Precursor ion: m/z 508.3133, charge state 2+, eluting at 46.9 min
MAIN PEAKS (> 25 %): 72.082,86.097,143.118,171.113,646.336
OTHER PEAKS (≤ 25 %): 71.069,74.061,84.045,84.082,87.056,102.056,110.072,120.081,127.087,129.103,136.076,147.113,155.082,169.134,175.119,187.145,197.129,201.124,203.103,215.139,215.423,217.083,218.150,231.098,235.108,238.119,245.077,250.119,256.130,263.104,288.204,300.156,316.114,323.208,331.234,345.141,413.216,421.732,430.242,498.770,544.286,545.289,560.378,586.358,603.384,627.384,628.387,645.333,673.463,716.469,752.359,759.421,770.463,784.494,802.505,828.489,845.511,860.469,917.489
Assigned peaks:
| m/z | ion |
|---|---|
| 147.113 | y1 |
| 218.150 | y2 |
| 331.234 | y3 |
| 603.384 | y5 |
| 716.469 | y6 |
| 845.511 | y7 |
| 171.113 | b2 |
| 300.156 | b3 |
| 129.103 | y1-H2O |
| 201.124 | y2-NH3 |
| 586.358 | y5-NH3 |
| 828.489 | y7-NH3 |
| 143.118 | a2 |
| 72.082 | imm. V |
| 74.061 | imm. T |
| 84.045 | imm. E-H2O |
| 84.082 | imm. K-NH3 |
| 86.097 | imm. L/I |
| 102.056 | imm. E |
Peptide: AVEITK(carb)LAK
Confidence in the match: highly likely, 90%
Modified residues: carbamylation on K6 | Molecular formula: C45H82N12O14 | Calculated mass: 1014.6073 Da | Mass error: +4.6 ppm | Matched intensity: 44% | Backbone bonds with an ion: 6 of 8 | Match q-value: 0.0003 | Source protein: Large ribosomal subunit protein eL34 (rpl34e, Q6LZK0) | Residues: 52-60 | Organism: Methanococcus maripaludis | Order not fixed by the main ion series: A1-V2, T5-K6

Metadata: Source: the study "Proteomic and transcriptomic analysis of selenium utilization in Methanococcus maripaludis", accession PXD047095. Sample source (organism): Methanococcus maripaludis. Recorded for this sample: strain: JJ (DSM 2067); genome: CP026606; material: cells; medium: McSe medium. For digestion, trypsin was used. Setup: Q Exactive, HCD.